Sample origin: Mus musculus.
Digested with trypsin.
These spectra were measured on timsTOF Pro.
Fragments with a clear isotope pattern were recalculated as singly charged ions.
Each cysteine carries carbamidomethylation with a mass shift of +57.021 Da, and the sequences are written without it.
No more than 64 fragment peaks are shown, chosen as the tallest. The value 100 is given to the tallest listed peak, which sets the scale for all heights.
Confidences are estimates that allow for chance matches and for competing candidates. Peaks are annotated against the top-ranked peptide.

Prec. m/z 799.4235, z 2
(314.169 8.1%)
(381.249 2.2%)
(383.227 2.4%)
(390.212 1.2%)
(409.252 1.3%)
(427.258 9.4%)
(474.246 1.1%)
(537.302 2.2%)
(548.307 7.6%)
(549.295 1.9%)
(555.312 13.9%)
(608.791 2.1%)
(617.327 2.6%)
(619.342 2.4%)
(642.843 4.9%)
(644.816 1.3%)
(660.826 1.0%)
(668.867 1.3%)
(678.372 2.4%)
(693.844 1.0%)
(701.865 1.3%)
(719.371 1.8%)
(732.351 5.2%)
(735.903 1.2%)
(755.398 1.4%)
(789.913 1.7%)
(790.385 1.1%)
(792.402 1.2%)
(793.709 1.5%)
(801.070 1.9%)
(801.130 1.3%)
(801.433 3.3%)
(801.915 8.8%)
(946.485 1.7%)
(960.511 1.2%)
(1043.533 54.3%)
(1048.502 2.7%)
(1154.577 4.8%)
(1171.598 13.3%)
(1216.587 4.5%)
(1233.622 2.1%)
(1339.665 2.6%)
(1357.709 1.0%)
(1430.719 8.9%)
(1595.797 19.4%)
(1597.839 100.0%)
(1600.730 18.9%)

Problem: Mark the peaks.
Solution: 314.169 = b3+, 427.258 = b4+, 537.302 = b5-H2O+, 555.312 = b5+, 617.327 = y5+, 642.843 = y10++, 678.372 = y11++, 732.351 = y6+, 946.485 = y7+, 1043.533 = y8+, 1154.577 = y9-NH3+, 1171.598 = y9+, 1597.839 = p+

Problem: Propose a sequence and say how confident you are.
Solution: ELALQPK(+86.04)DDIVDR (prob. 0.90)

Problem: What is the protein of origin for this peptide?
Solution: Glycine--tRNA ligase (Gars1, Q9CZD3), residues 99 to 111.

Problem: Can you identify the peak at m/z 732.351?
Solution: m/z 732.351 = y6+; the last 6 residues (DDIVDR), charge 1+.